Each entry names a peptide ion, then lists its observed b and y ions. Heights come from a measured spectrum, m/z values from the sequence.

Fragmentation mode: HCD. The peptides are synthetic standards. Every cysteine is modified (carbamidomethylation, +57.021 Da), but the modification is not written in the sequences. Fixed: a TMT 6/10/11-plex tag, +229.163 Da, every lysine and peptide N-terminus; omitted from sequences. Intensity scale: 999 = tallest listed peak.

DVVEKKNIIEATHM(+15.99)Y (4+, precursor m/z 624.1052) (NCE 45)
182.081 : 160 = y1 | 329.117 : 100 = y2 | 345.197 : 500 = b1 | 444.266 : 220 = b2 | 462.969 : 60 = b6(3+) | 466.175 : 30 = y3 | 500.983 : 529 = b7(3+) | 515.321 : 70 = b5(2+) |
538.678 : 629 = b8(3+) | 543.334 : 140 = b3 | 576.373 : 509 = b9(3+) | 619.387 : 999 = b10(3+) | 643.066 : 390 = b11(3+) | 676.748 : 90 = b12(3+) | 693.950 : 50 = b6(2+) | 750.971 : 110 = b7(2+) |
807.513 : 80 = b8(2+) | 864.055 : 40 = b9(2+) | 928.577 : 100 = b10(2+)

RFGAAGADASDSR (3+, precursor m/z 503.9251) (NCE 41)
175.119 : 220 = y1 | 193.639 : 60 = b1(2+) | 262.151 : 999 = y2 | 295.684 : 30 = b3(2+) | 331.203 : 30 = b4(2+) | 366.721 : 30 = b5(2+) | 377.178 : 30 = y3 | 386.271 : 20 = b1 |
395.232 : 100 = b6(2+) | 430.751 : 60 = b7(2+) | 464.210 : 80 = y4 | 488.264 : 739 = b8(2+) | 523.783 : 90 = b9(2+) | 535.247 : 210 = y5 | 567.299 : 30 = b10(2+) | 590.361 : 10 = b3 |
624.812 : 140 = b11(2+) | 650.274 : 130 = y6 | 661.398 : 30 = b4 | 668.328 : 20 = b12(2+) | 721.311 : 30 = y7 | 778.333 : 90 = y8 | 789.457 : 40 = b6 | 849.370 : 30 = y9 |
975.521 : 70 = b8 | 977.428 : 20 = y11 | 1124.497 : 20 = y12

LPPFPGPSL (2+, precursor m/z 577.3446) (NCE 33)
219.134 : 50 = y2 | 316.187 : 480 = y3 | 343.254 : 549 = b1 | 373.208 : 130 = y4 | 440.307 : 90 = b2 | 470.261 : 859 = y5 | 537.360 : 10 = b3 | 684.428 : 999 = b4 |
811.435 : 20 = y8 | 838.502 : 250 = b6

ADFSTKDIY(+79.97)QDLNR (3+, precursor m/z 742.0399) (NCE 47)
175.119 : 759 = y1 | 289.162 : 170 = y2 | 301.207 : 280 = b1 | 402.246 : 839 = y3 | 416.234 : 999 = b2 | 517.273 : 80 = y4 | 554.824 : 60 = b6(2+) | 563.303 : 200 = b3 |
612.337 : 470 = b7(2+) | 645.331 : 50 = y5 | 650.335 : 140 = b4 | 668.879 : 50 = b8(2+) | 751.382 : 60 = b5 | 888.361 : 20 = y6 | 1001.445 : 50 = y7 | 1116.472 : 20 = y8

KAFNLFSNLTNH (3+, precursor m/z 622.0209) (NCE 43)
156.077 : 999 = y1 | 270.120 : 150 = y2 | 294.218 : 50 = b1(2+) | 329.736 : 80 = b2(2+) | 371.167 : 40 = y3 | 403.270 : 110 = b3(2+) | 460.292 : 639 = b4(2+) | 516.834 : 589 = b5(2+) |
587.428 : 80 = b1 | 590.368 : 370 = b6(2+) | 633.884 : 360 = b7(2+) | 658.465 : 30 = b2 | 690.906 : 380 = b8(2+) | 747.448 : 40 = b9(2+) | 805.534 : 30 = b3 | 919.577 : 80 = b4 |
1032.661 : 50 = b5 | 1179.729 : 20 = b6 | 1266.761 : 10 = b7 | 1380.804 : 20 = b8